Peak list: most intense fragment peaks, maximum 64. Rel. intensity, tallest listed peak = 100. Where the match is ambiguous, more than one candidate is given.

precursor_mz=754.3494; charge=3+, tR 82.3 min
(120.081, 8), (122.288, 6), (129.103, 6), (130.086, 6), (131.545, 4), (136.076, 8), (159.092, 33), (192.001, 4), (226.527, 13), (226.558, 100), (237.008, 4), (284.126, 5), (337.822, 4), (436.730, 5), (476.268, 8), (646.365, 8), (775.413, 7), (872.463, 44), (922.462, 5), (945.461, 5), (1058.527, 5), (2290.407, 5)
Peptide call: AAEEDGVM(ox)GGGNVWPEGLPGFR (possible)
Neutral mass: 2260.026 Da
Explained peaks:
476.268  y4+
646.365  y6+
775.413  y7+
872.463  y8+
436.730  y8++
1058.527  y9+
284.126  internal PEG
120.081  Imm-F
159.092  Imm-W

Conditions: Taxonomy: Fomitopsis pinicola. The enzyme used for digestion was trypsin. The instrument used was Orbitrap Exploris 480.